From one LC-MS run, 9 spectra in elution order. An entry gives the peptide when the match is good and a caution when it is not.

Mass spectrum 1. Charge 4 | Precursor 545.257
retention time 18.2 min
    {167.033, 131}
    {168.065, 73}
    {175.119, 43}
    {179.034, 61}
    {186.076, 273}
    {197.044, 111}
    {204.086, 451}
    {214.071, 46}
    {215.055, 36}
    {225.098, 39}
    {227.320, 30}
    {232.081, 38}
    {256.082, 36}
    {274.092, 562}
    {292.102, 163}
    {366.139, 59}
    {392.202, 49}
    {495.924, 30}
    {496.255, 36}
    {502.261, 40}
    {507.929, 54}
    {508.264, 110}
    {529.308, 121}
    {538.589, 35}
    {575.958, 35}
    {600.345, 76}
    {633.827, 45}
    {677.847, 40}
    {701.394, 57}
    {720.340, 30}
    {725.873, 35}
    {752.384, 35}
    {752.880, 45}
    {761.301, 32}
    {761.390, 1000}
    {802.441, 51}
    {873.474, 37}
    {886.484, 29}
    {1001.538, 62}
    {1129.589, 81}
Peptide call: APSHQQATTAGSPLR plus O-linked sugar of composition HexNAc1Hex1NeuAc1 (+656.228 Da), site not determined
Confidence in the match: 0.90
Alternatives: none found
Observed mass: 2176.999 Da
Explained peaks:
    {167.033, 131} (?)
    {168.065, 73} (HexNAc-2H2O)
    {175.119, 43} (y1)
    {179.034, 61} (?)
    {186.076, 273} (HexNAc-H2O)
    {197.044, 111} (?)
    {204.086, 451} (HexNAc)
    {214.071, 46} (?)
    {215.055, 36} (?)
    {225.098, 39} (internal SH)
    {227.320, 30} (?)
    {232.081, 38} (?)
    {256.082, 36} (?)
    {274.092, 562} (NeuAc-H2O)
    {292.102, 163} (NeuAc)
    {366.139, 59} (HexHexNAc)
    {392.202, 49} (?)
    {495.924, 30} (?)
    {496.255, 36} (?)
    {502.261, 40} (?)
    {507.929, 54} (Y0+++)
    {508.264, 110} (?)
    {529.308, 121} (y5)
    {538.589, 35} (?)
    {575.958, 35} (?)
    {600.345, 76} (y6)
    {633.827, 45} (y12++)
    {677.847, 40} (?)
    {701.394, 57} (y7)
    {720.340, 30} (b7)
    {725.873, 35} (y14++)
    {752.384, 35} (?)
    {752.880, 45} (?)
    {761.301, 32} (?)
    {761.390, 1000} (Y0++)
    {802.441, 51} (y8)
    {873.474, 37} (y9)
    {886.484, 29} (?)
    {1001.538, 62} (y10)
    {1129.589, 81} (y11)

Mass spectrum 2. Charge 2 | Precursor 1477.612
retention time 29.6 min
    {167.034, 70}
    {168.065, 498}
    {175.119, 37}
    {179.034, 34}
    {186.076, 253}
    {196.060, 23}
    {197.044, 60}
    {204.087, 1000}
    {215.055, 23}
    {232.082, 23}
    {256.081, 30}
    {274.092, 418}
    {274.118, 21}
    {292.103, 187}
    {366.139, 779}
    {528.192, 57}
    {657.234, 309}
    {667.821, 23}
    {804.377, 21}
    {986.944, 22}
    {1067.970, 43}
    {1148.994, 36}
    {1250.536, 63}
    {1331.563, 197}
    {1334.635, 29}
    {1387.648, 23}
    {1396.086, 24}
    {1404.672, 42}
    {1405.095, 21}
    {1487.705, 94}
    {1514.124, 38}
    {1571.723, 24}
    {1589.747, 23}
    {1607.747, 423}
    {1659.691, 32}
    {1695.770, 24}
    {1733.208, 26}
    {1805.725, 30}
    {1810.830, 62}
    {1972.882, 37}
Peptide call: unknown
Observed mass: 2953.209 Da

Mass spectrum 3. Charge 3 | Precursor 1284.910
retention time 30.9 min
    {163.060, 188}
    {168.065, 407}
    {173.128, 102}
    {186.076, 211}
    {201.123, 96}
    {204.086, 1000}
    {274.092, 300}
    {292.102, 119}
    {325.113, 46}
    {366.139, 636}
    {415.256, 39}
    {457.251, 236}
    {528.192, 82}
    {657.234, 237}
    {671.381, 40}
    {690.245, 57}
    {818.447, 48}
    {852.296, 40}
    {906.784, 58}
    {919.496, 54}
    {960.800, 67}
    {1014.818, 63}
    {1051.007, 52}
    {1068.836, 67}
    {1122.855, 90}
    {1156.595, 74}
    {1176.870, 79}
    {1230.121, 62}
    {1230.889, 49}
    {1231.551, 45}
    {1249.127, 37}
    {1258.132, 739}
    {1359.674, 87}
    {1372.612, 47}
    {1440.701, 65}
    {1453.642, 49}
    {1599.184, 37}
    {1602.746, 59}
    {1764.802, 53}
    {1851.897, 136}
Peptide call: unassigned
Observed mass: 3851.708 Da

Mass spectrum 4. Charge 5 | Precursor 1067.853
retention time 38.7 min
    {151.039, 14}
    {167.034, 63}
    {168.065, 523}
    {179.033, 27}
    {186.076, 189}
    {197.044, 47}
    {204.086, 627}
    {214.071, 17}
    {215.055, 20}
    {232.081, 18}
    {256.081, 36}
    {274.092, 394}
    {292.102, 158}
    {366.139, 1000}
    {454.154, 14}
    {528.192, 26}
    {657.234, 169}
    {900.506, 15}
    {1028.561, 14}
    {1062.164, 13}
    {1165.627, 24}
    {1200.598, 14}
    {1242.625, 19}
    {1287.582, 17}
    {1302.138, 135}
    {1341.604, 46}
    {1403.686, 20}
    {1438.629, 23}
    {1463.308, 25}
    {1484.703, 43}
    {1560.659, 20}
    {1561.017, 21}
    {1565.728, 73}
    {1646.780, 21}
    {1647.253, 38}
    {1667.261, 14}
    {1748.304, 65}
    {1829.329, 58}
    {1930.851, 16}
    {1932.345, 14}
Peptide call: unidentified
Observed mass: 5334.229 Da

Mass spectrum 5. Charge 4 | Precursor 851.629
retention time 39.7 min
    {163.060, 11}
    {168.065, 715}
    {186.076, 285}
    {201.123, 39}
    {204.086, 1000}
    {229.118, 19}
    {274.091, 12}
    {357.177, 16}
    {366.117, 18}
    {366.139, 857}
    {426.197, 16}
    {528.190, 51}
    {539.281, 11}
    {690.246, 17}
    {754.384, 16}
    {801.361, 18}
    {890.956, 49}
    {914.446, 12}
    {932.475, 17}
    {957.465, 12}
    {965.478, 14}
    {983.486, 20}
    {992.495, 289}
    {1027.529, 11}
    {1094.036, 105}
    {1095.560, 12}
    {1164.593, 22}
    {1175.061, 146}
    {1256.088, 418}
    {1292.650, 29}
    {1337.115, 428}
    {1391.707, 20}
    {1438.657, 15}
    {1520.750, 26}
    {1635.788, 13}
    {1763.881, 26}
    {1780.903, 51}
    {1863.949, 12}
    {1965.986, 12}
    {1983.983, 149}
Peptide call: DLQSLEDILHQVEN[Glycan:HexNAc4Hex5]K
Confidence in the match: 0.90
Alternatives: none found
Modifications: an N-glycan of composition HexNAc4Hex5 on N14
Formula: C138H227N25O73
Matched intensity: 96%
Observed mass: 3402.487 Da
Residues the ladder does not order: D1-L2, S4-D7, N14-K15
Explained peaks:
    {163.060, 11} (?)
    {168.065, 715} (HexNAc-2H2O)
    {186.076, 285} (HexNAc-H2O)
    {201.123, 39} (a2)
    {204.086, 1000} (HexNAc)
    {229.118, 19} (b2)
    {274.091, 12} (?)
    {357.177, 16} (b3)
    {366.117, 18} (?)
    {366.139, 857} (HexHexNAc)
    {426.197, 16} (b4-H2O)
    {528.190, 51} (Hex2HexNAc)
    {539.281, 11} (b5-H2O)
    {690.246, 17} (?)
    {754.384, 16} (y6)
    {801.361, 18} (b7)
    {890.956, 49} (Y0++)
    {914.446, 12} (b8)
    {932.475, 17} (?)
    {957.465, 12} (?)
    {965.478, 14} (?)
    {983.486, 20} (?)
    {992.495, 289} (Y1++)
    {1027.529, 11} (b9)
    {1094.036, 105} (Y2++)
    {1095.560, 12} (?)
    {1164.593, 22} (b10)
    {1175.061, 146} (Y3++)
    {1256.088, 418} (Y4++)
    {1292.650, 29} (b11)
    {1337.115, 428} (Y5++)
    {1391.707, 20} (b12)
    {1438.657, 15} (?)
    {1520.750, 26} (b13)
    {1635.788, 13} (?)
    {1763.881, 26} (?)
    {1780.903, 51} (Y0)
    {1863.949, 12} (?)
    {1965.986, 12} (?)
    {1983.983, 149} (Y1)

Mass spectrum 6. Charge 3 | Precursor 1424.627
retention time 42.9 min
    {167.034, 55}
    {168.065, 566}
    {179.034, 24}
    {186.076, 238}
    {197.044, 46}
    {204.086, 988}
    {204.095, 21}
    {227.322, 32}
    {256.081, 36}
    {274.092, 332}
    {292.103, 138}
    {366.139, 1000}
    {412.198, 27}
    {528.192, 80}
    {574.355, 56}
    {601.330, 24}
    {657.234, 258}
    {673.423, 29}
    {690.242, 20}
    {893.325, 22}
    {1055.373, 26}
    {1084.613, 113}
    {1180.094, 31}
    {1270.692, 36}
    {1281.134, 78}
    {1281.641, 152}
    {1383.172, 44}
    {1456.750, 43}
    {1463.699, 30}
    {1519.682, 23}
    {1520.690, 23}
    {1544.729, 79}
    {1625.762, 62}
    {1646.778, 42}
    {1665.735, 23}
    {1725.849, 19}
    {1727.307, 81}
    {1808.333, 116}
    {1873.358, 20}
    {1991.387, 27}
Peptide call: IVGGTN[Glycan:HexNAc4Hex5NeuAc1]SSWGEWPWQVSLQVK
Confidence in the match: 0.90
Alternatives: none found
Modifications: an N-glycan of composition HexNAc4Hex5NeuAc1 on N6
Formula: C182H279N33O84
Matched intensity: 85%
Observed mass: 4270.859 Da
Residues the ladder does not order: I1-W9, G10-E11, P13-Q15, S17-K21
Explained peaks:
    {167.034, 55} (?)
    {168.065, 566} (HexNAc-2H2O)
    {179.034, 24} (?)
    {186.076, 238} (HexNAc-H2O)
    {197.044, 46} (?)
    {204.086, 988} (HexNAc)
    {204.095, 21} (?)
    {227.322, 32} (?)
    {256.081, 36} (?)
    {274.092, 332} (NeuAc-H2O)
    {292.103, 138} (NeuAc)
    {366.139, 1000} (HexHexNAc)
    {412.198, 27} (internal PWQ)
    {528.192, 80} (Hex2HexNAc)
    {574.355, 56} (y5)
    {601.330, 24} (?)
    {657.234, 258} (HexHexNAcNeuAc)
    {673.423, 29} (y6)
    {690.242, 20} (?)
    {893.325, 22} (?)
    {1055.373, 26} (?)
    {1084.613, 113} (y9)
    {1180.094, 31} (?)
    {1270.692, 36} (y10)
    {1281.134, 78} (Y1++)
    {1281.641, 152} (Y1++ isotope)
    {1383.172, 44} (?)
    {1456.750, 43} (y12)
    {1463.699, 30} (Y3++)
    {1519.682, 23} (?)
    {1520.690, 23} (?)
    {1544.729, 79} (Y4++)
    {1625.762, 62} (Y5++)
    {1646.778, 42} (?)
    {1665.735, 23} (?)
    {1725.849, 19} (?)
    {1727.307, 81} (?)
    {1808.333, 116} (?)
    {1873.358, 20} (?)
    {1991.387, 27} (?)

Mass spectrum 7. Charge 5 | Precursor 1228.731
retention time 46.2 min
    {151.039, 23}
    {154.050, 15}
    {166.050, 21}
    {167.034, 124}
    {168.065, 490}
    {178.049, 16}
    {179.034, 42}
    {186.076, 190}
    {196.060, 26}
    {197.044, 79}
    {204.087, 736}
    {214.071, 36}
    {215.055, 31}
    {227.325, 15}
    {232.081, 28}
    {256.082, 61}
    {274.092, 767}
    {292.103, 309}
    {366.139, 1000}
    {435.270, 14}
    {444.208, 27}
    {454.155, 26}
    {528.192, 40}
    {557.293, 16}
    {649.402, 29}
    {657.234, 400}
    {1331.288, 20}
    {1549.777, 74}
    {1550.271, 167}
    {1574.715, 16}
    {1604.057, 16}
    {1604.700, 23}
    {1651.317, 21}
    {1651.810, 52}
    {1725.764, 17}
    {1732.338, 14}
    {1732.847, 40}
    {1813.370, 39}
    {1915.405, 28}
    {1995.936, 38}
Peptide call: unassigned
Observed mass: 6138.619 Da

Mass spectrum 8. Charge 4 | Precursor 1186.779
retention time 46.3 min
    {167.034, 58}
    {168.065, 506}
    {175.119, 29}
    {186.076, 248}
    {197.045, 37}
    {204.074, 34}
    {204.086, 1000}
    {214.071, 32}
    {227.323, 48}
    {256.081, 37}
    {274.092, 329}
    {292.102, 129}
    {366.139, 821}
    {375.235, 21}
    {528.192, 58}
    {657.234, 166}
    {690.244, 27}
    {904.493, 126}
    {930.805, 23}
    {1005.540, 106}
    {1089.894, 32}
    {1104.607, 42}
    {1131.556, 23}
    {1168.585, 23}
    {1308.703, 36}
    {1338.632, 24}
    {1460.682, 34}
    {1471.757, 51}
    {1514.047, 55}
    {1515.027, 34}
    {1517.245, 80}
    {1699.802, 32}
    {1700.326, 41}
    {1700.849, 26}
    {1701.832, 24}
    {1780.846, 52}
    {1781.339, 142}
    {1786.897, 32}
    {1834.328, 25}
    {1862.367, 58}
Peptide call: AN[Glycan:HexNAc4Hex5NeuAc1]LSSQALQMSLDYGFVTPLTSMSIR
Confidence in the match: 0.90
Alternatives: none found
Modifications: an N-glycan of composition HexNAc4Hex5NeuAc1 on N2
Formula: C196H319N37O93S2
Matched intensity: 86%
Observed mass: 4743.087 Da
Residues the ladder does not order: A1-M10, L12-D13, G15-F16, P19-M23, S24-I25
Explained peaks:
    {167.034, 58} (?)
    {168.065, 506} (HexNAc-2H2O)
    {175.119, 29} (y1)
    {186.076, 248} (HexNAc-H2O)
    {197.045, 37} (?)
    {204.074, 34} (?)
    {204.086, 1000} (HexNAc)
    {214.071, 32} (?)
    {227.323, 48} (?)
    {256.081, 37} (?)
    {274.092, 329} (NeuAc-H2O)
    {292.102, 129} (NeuAc)
    {366.139, 821} (HexHexNAc)
    {375.235, 21} (y3)
    {528.192, 58} (Hex2HexNAc)
    {657.234, 166} (HexHexNAcNeuAc)
    {690.244, 27} (?)
    {904.493, 126} (y8)
    {930.805, 23} (?)
    {1005.540, 106} (y9)
    {1089.894, 32} (?)
    {1104.607, 42} (y10)
    {1131.556, 23} (b11)
    {1168.585, 23} (?)
    {1308.703, 36} (y12)
    {1338.632, 24} (?)
    {1460.682, 34} (?)
    {1471.757, 51} (y13)
    {1514.047, 55} (?)
    {1515.027, 34} (?)
    {1517.245, 80} (Y1++)
    {1699.802, 32} (Y3++)
    {1700.326, 41} (?)
    {1700.849, 26} (?)
    {1701.832, 24} (?)
    {1780.846, 52} (Y4++)
    {1781.339, 142} (Y4++ isotope)
    {1786.897, 32} (y16)
    {1834.328, 25} (?)
    {1862.367, 58} (?)

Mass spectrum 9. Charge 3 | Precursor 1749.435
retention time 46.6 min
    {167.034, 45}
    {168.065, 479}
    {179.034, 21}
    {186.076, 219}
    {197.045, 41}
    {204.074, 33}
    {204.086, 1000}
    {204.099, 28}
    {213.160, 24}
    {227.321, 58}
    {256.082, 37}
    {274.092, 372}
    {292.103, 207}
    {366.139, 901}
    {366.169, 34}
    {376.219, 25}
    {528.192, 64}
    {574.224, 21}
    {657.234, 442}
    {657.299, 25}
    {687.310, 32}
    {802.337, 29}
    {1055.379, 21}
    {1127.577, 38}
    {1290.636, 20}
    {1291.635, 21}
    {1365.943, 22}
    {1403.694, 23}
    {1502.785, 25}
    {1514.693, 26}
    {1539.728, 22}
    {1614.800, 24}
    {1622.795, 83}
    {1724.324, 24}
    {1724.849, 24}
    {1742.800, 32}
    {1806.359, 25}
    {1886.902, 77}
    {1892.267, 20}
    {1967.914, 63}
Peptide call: unidentified
Observed mass: 5245.283 Da

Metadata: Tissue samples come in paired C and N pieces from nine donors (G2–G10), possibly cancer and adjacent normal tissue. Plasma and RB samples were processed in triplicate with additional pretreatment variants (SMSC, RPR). Recorded for this sample: material: plasma. Enzymatic digestion was performed using trypsin. Fragmentation mode: HCD.